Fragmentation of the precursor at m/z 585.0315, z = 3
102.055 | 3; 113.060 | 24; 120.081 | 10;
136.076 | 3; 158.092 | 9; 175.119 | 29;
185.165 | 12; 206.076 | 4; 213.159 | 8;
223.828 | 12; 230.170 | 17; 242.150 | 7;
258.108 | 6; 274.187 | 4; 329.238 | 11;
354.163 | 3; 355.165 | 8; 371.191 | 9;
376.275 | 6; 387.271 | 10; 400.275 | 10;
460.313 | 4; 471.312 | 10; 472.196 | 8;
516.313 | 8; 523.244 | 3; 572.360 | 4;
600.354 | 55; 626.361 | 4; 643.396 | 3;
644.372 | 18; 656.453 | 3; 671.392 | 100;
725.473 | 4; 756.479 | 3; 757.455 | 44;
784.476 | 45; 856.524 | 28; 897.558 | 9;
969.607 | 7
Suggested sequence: [TMT6plex]-VAAEALLVLQELVR
Probability: 99%
Modifications: a TMT 6/10/11-plex tag on the N-terminus
Elemental formula: C77[13C]4H142N19[15N]O22
Mass error: +0.8 ppm
Backbone bonds with an ion: 13 of 13
Taxon: Mus musculus
Observed mass: 1752.073 Da
Stretches of unproven order: none
Annotated peaks:
| m/z | ion |
|---|---|
| 175.12 | y1 |
| 274.19 | y2 |
| 387.27 | y3 |
| 516.31 | y4 |
| 644.37 | y5 |
| 757.46 | y6 |
| 856.52 | y7 |
| 969.61 | y8 |
| 329.24 | b1 |
| 400.28 | b2 |
| 471.31 | b3 |
| 600.35 | b4 |
| 671.39 | b5 |
| 784.48 | b6 |
| 897.56 | b7 |
| 158.09 | y1-NH3 |
| 626.36 | y5-H2O |
| 572.36 | a4 |
| 643.40 | a5 |
| 756.48 | a6 |
| 185.17 | LV-CO internal |
| 213.16 | LV internal |
| 242.15 | LQ internal |
| 258.11 | QE internal |
| 371.19 | LQE internal |
| 102.06 | Imm-E |
| 230.17 | whole tag |

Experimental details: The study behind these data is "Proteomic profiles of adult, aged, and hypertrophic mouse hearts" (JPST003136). Sample organism: Mus musculus. Proteolysis: trypsin. The measurements used Q Exactive as the mass spectrometer and HCD for fragmentation.